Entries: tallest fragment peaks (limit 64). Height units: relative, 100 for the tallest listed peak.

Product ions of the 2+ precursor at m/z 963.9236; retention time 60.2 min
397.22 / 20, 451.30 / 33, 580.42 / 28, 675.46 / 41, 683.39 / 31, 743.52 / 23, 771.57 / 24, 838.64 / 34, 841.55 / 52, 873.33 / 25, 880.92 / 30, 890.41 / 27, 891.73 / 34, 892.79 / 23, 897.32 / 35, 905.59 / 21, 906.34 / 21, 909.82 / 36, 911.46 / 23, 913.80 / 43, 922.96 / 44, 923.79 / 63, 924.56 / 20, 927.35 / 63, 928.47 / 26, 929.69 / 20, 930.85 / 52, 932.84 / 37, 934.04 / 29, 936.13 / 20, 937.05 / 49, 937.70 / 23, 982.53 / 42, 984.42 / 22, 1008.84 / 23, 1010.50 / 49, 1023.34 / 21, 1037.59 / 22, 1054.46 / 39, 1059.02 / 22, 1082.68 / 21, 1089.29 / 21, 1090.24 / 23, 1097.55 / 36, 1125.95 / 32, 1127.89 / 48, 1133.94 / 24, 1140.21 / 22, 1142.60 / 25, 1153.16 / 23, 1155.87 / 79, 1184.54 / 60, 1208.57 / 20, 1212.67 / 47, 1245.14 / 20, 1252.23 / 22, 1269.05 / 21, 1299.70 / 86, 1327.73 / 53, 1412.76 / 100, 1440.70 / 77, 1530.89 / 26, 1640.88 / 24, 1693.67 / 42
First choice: [Formyl]-NTATVLDSDGSYFMYSK (medium) / NTAT[Formyl]VLDSDGSYFMYSK (very low) / NT[Formyl]ATVLDSDGSYFMYSK (very low)
Positional isomers that this scan does not fully resolve.
Identified fragments for the leading candidate:
y3: 397.22
y5: 675.46
y6: 838.64
y8: 982.53
y9: 1097.55
y10: 1184.54
y11: 1299.70
y12: 1412.76
b7: 743.52
b14: 1530.89
b15: 1693.67
b10-H2O: 984.42

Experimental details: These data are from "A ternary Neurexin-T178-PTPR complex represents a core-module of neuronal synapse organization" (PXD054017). Species in the dataset: Mus musculus and Rattus norvegicus. Proteolysis was carried out with trypsin. Low-resolution MS/MS; allow 0.5 m/z on fragment masses.